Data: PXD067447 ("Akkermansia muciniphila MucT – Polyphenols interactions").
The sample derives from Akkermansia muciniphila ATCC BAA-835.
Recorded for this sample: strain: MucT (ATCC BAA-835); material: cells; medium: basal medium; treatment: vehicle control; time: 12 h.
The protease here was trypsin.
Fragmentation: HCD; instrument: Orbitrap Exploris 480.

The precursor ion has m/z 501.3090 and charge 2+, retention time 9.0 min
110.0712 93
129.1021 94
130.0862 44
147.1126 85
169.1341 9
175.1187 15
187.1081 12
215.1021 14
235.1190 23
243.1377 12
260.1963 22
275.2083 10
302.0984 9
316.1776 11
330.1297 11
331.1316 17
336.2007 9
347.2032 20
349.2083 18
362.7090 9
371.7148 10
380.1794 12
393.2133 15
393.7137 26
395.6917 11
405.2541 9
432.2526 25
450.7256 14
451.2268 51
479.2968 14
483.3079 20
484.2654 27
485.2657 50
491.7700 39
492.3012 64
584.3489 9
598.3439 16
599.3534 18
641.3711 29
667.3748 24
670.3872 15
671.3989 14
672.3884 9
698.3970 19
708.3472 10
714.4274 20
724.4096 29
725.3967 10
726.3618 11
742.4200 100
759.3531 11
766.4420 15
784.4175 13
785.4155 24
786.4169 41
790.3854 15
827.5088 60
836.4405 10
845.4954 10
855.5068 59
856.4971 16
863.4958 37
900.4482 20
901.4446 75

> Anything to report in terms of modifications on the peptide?
Negative.

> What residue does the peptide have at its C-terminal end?
K, that is, lysine.

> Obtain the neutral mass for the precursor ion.
1000.603 Da = 2 × (m/z − 1.00728).

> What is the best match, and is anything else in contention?
RQVVTGTIK
Match probability: 99%
Other candidates: none

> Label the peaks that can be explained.
742.42 is b7; 129.10 is y1-18; 147.11 is y1; 492.30 is precursor-18^2; 827.51 is y8-18; 855.51 is b8; 130.09 is y1-17; 724.41 is b7-18; 641.37 is b6; 260.20 is y2; 483.31 is b4; 714.43 is a7; 371.71 is b7^2; 845.50 is y8; 725.40 is b7-17; 584.35 is b5; 362.71 is b7-18^2

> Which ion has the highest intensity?
The identity of the m/z 742.4200 peak is b7: the first 7 residues (RQVVTGT), charge 1+.